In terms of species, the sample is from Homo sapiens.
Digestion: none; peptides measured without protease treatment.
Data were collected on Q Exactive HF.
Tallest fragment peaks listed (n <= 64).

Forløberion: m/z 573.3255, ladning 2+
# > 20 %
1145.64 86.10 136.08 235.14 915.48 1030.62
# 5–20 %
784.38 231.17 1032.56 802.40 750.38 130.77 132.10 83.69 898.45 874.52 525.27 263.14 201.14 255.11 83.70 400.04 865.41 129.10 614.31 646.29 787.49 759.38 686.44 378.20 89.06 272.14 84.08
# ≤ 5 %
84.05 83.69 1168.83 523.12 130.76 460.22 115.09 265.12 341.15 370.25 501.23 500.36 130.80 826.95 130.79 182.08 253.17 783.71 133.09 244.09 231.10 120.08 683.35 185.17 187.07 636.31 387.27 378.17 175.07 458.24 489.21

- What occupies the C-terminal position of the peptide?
  Leucine or isoleucine, L/I.

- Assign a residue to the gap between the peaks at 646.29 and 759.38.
  Taking the difference yields 113.09, in agreement with leucine or isoleucine (L/I), residue mass 113.08.

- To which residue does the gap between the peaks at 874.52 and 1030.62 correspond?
  A residue mass of 156.10, that of arginine (R), matches the observed gap of 156.10.

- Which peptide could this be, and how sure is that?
  DRSTWIRVI (0.99)

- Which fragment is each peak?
  y1 132.10, y2 231.17, y3 387.27, y4 500.36, y5 686.44, y6 787.49, y7 874.52, y8 1030.62, b2 272.14, b4 460.22, b5 646.29, b6 759.38, b7 915.48, b7++ 458.24, y3-NH3 370.25, b2-NH3 255.11, b7-NH3 898.45, precursor 1145.64, imm L/I 86.10